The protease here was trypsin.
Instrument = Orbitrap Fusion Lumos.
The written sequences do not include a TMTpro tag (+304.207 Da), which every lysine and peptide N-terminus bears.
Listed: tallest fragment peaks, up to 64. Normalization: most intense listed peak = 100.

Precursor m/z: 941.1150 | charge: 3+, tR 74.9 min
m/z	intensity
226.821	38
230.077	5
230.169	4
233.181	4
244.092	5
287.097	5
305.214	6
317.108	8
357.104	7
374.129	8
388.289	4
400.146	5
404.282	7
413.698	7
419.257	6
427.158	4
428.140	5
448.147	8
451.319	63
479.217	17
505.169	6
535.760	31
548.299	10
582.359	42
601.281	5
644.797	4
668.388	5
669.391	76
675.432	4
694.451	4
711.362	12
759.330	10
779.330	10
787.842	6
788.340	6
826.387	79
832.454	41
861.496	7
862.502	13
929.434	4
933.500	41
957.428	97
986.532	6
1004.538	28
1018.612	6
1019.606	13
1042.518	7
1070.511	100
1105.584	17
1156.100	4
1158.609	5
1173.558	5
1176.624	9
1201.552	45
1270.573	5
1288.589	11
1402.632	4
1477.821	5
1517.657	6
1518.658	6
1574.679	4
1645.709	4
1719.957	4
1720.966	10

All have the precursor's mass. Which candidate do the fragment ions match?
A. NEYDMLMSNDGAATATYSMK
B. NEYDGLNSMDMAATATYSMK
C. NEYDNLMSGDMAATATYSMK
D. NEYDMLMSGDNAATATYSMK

Result: A, NEYDMLMSNDGAATATYSMK.

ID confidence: 0.99
Ions assigned: internal-ND (230.077), internal-DGA (244.092), internal-NDG (287.097), whole tag (305.214), internal-SND (317.108), internal-SNDG (374.129), b1 (419.257), internal-MSND (448.147), y1 (451.319), b2 (548.299), y2 (582.359), y3 (669.391), b3 (711.362), b4 (826.387), y4 (832.454), a5 (929.434), y5 (933.500), b5 (957.428), y6-H2O (986.532), y6 (1004.538), a6 (1042.518), b6 (1070.511), y7 (1105.584), y8-H2O (1158.609), a7 (1173.558), y8 (1176.624), b7 (1201.552), b8-H2O (1270.573), b8 (1288.589), b9 (1402.632), b10 (1517.657), b10 isotope (1518.658), b11 (1574.679), b12 (1645.709)